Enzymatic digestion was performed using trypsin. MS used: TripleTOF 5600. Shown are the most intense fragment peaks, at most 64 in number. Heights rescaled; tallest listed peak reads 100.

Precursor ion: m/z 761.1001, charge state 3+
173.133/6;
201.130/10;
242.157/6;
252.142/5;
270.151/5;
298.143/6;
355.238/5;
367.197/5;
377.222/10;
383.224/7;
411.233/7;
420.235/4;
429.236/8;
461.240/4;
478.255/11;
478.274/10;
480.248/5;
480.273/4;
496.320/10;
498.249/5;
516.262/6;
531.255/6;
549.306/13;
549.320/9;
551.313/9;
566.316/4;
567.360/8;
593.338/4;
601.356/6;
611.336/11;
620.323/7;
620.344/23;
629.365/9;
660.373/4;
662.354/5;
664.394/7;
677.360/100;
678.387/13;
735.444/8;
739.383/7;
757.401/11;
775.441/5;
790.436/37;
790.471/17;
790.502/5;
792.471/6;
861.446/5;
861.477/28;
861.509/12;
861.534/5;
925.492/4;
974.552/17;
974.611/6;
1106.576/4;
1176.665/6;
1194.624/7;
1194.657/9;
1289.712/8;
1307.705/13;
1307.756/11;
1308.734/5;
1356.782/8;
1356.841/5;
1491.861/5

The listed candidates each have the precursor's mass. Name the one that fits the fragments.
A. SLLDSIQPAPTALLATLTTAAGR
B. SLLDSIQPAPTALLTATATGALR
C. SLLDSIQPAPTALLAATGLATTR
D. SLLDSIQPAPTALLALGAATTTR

Answer: D (SLLDSIQPAPTALLALGAATTTR).

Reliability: firm
Labelled peaks: 173.133 = a2, 201.130 = b2, 355.238 = int(LALG), 367.197 = int(PAPT), 377.222 = y3, 383.224 = int(PTAL), 411.233 = b4-H2O, 429.236 = b4, 461.240 = y4-NH3, 478.255 = y4, 498.249 = b5-H2O, 516.262 = b5, 549.306 = y5, 551.313 = int(PAPTAL), 601.356 = a6, 611.336 = b6-H2O, 620.344 = y6, 629.365 = b6, 677.360 = y7, 739.383 = b7-H2O, 757.401 = b7, 790.436 = y8, 861.477 = y9, 925.492 = b9, 974.552 = y10, 1106.576 = b11-NH3, 1176.665 = b12-H2O, 1194.624 = b12, 1289.712 = b13-H2O, 1307.705 = b13, 1356.782 = y14, 1491.861 = b15